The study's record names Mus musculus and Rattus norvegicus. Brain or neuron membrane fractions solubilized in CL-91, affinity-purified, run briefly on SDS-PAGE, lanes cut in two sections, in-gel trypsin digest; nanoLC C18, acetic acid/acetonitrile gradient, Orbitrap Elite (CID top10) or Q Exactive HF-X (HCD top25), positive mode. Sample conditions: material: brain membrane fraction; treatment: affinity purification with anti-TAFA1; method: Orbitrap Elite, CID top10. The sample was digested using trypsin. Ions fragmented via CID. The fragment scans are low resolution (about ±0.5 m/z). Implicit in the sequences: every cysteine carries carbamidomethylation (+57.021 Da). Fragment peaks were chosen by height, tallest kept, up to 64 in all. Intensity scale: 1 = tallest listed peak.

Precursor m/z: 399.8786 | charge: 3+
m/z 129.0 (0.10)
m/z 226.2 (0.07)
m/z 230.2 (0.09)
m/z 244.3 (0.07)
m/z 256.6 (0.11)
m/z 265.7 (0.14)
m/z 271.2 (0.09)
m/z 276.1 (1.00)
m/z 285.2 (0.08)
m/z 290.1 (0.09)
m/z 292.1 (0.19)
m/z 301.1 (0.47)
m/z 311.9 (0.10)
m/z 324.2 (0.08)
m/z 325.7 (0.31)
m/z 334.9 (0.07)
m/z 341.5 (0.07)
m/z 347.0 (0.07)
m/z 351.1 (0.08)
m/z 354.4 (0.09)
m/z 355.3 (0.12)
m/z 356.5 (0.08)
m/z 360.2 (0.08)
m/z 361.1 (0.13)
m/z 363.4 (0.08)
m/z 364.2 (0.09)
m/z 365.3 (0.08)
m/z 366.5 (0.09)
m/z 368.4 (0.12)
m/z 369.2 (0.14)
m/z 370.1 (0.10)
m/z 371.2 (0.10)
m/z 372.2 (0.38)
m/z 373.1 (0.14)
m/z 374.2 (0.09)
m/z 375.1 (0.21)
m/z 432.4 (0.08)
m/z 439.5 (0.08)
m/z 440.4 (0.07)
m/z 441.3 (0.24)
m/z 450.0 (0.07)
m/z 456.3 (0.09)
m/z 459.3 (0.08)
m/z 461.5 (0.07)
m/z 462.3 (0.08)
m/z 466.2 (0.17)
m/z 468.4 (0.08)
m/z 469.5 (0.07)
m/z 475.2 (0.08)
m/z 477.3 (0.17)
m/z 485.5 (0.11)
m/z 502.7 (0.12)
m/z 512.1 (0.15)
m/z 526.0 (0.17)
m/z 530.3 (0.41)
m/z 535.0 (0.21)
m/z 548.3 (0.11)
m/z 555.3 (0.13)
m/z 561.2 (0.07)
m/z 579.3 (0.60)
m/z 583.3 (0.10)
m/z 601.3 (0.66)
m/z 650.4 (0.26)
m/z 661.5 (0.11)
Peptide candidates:
* EKEPIAAST[Dehydrated]NR	moderate
Ions assigned: 230.2 [a(2) or y(4)(2+)], 265.7 [y(5)(2+)], 271.2 [y(2)-H2O], 301.1 [y(6)(2+)], 325.7 [b(6)-H2O(2+)], 334.9 [b(6)(2+)], 369.2 [b(3)-H2O], 372.2 [y(3)], 373.1 [y(3) iso1], 459.3 [y(4)], 466.2 [b(4)-H2O], 530.3 [y(5)], 535.0 [y(10)(2+)], 601.3 [y(6)]